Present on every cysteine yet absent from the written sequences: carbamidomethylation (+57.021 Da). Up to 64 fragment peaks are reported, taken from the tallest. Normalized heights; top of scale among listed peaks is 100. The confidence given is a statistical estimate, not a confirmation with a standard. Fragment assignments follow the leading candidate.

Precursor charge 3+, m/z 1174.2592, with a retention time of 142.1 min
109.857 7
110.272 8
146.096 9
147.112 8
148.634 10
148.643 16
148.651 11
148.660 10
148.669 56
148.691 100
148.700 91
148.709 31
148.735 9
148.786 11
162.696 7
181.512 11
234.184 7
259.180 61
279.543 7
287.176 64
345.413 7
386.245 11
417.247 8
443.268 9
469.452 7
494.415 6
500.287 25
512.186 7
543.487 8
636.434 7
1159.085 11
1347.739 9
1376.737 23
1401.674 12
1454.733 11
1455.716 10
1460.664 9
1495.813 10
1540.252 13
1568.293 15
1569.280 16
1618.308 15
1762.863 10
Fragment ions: 147.112 is y1; 259.180 is a2; 287.176 is b2; 386.245 is b3; 443.268 is b4; 500.287 is b5; 1159.085 is y21^2; 1347.739 is y13; 1568.293 is y29^2
Rank 1: [Delta:H(2)C(2)]-LFVGGLNFNTDEQALEDHFSSFGPISEVVVVK
Match confidence: 40%
Runners-up: other (prob. 60%)

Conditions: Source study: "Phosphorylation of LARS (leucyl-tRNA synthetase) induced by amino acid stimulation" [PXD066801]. The sample comes from Homo sapiens. Sample conditions: strain: HEK293T; material: cells; genotype: overexpression of FLAG-tagged LARS; extract: anti-FLAG affinity purification, in-gel digest of LARS band. Peptides were produced with trypsin as the protease. Mass spectrometer used: Orbitrap Eclipse.